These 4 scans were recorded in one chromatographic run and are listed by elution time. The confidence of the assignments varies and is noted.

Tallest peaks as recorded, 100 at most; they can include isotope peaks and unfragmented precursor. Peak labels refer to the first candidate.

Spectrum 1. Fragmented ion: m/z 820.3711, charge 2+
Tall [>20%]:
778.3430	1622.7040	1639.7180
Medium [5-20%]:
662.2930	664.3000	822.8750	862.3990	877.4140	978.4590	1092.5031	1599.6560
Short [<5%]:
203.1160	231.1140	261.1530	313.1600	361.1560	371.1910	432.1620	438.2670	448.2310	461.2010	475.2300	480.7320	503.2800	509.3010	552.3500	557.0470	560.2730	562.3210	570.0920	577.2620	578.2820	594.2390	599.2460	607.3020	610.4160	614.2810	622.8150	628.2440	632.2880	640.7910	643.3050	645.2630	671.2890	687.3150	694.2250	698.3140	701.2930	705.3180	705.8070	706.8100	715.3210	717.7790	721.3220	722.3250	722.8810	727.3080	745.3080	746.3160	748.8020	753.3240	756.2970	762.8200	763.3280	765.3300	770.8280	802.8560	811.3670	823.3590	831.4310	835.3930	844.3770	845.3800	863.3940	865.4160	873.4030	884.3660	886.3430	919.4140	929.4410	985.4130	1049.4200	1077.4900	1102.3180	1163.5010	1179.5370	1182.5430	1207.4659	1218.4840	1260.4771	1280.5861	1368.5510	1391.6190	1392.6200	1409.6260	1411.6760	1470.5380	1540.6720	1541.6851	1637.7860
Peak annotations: none made
Sequence: unidentified
Precursor neutral mass: 1638.728 Da

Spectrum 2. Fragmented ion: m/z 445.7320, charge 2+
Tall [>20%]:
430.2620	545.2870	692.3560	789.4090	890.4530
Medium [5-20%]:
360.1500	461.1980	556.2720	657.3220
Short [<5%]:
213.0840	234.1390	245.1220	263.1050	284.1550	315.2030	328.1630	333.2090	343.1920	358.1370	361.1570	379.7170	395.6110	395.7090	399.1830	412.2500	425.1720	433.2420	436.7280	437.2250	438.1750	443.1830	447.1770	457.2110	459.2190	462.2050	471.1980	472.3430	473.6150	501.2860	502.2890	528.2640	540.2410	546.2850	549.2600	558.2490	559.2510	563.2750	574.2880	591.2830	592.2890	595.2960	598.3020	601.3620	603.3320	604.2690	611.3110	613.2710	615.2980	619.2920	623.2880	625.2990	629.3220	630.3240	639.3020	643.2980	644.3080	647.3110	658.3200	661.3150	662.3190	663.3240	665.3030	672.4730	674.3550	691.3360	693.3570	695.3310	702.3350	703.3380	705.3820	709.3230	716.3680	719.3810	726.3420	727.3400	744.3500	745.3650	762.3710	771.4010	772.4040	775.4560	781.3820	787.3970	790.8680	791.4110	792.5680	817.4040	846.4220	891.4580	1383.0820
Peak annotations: none made
Sequence: no reliable match
Precursor neutral mass: 889.449 Da

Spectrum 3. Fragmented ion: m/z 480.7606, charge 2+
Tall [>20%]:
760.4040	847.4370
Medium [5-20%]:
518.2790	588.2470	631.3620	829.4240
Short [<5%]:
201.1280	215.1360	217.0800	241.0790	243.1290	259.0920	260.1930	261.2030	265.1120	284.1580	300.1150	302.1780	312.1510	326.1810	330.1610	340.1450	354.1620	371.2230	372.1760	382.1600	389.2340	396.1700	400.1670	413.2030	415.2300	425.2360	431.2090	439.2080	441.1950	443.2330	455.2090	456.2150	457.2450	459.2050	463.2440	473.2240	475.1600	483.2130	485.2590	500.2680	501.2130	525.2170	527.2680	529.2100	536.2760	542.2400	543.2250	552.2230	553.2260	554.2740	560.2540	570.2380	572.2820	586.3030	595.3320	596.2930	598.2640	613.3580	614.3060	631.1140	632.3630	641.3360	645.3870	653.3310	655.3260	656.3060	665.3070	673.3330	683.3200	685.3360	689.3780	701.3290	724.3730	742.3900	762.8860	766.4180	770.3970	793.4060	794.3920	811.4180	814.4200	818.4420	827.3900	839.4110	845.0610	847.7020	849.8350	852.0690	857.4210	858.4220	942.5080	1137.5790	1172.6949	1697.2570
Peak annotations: 260.1930 -> y2 | 389.2340 -> y3 | 518.2790 -> y4 | 631.3620 -> y5 | 760.4040 -> y6 | 847.4370 -> y7 | 330.1610 -> b3 | 572.2820 -> b5 | 701.3290 -> b6 | 814.4200 -> b7 | 371.2230 -> y3-H2O | 500.2680 -> y4-H2O | 613.3580 -> y5-H2O | 742.3900 -> y6-H2O | 829.4240 -> y7-H2O | 312.1510 -> b3-H2O | 425.2360 -> b4-H2O | 554.2740 -> b5-H2O | 683.3200 -> b6-H2O | 673.3330 -> a6 | 217.0800 -> internal-SE | 241.0790 -> internal-EE-H2O | 259.0920 -> internal-EE | 354.1620 -> internal-ELE-H2O | 372.1760 -> internal-ELE | 459.2050 -> internal-SELE | 485.2590 -> internal-LEEL | 501.2130 -> internal-ELEE | 632.3630 -> y5 M+1
Sequence: ISELEELK, 98%
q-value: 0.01; Precursor neutral mass: 959.507 Da

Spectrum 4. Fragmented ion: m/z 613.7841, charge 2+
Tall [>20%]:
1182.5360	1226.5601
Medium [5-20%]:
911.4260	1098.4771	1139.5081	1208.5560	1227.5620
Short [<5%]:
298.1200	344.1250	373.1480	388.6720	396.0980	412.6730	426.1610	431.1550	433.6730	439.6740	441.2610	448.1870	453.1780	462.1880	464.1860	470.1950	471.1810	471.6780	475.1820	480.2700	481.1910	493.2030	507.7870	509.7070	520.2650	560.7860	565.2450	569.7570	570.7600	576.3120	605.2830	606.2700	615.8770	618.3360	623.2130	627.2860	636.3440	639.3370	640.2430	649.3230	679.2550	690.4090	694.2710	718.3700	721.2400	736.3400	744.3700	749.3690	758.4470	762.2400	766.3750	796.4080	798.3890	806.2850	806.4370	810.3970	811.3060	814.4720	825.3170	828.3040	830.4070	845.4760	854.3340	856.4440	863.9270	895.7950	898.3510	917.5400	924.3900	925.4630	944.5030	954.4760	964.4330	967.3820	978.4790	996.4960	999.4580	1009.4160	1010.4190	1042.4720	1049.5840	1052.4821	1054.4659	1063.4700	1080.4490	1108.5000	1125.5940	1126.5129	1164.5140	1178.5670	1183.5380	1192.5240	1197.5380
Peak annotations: 649.3230 -> y6 | 796.4080 -> y7 | 911.4260 -> y8 | 1042.4720 -> y9 | 1139.5081 -> y10 | 431.1550 -> b4 | 1009.4160 -> b9 | 1080.4490 -> b10 | 298.1200 -> b3-H2O | 1010.4190 -> b9 M+1
Sequence: SPMDFSMNVAK, 85%; alternatively something unlisted, 15%
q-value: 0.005; Precursor neutral mass: 1225.554 Da

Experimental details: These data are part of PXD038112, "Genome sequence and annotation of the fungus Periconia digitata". The sample was prepared from Periconia digitata. Proteomic data were generated to support genome annotation of the fungus Periconia digitata, grown in several liquid media. Mycelium proteins were extracted sequentially with different buffers and analysed by LC-MS/MS. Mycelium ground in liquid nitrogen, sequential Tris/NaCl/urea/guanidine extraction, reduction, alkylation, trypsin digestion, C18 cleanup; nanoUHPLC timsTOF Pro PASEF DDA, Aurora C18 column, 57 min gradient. Recorded for this sample: strain: Y3 (CNCM I-4278); material: mycelium. Proteins were cut into peptides with trypsin. The instrument used was timsTOF Pro.